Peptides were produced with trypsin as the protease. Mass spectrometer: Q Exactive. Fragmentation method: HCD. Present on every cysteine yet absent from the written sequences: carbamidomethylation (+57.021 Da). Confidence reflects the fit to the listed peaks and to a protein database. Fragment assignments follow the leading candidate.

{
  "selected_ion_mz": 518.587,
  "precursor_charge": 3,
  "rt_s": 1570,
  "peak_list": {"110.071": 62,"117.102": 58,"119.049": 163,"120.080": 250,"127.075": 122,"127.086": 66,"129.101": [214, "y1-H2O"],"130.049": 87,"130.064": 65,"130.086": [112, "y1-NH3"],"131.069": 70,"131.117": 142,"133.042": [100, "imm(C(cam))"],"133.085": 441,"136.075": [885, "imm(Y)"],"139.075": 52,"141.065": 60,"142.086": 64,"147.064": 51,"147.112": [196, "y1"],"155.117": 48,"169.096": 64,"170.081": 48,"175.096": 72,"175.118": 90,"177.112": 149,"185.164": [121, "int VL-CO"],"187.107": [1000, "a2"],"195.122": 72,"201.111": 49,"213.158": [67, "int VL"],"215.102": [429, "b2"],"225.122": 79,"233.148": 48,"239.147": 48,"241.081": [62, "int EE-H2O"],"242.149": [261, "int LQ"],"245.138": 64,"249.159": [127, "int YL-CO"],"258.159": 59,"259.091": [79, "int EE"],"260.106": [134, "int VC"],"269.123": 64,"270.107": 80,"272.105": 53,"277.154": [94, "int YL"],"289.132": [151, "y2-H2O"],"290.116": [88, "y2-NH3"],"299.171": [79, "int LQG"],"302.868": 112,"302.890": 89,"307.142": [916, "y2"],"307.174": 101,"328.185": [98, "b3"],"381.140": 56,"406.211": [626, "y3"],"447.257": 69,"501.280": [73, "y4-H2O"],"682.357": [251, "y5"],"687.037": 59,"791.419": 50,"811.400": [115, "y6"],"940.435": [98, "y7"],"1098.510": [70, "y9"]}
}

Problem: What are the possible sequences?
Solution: DVLQGTEEYLVCK 99%

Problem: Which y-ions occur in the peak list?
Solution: y1, y2, y3, y5, y6, y7 and y9.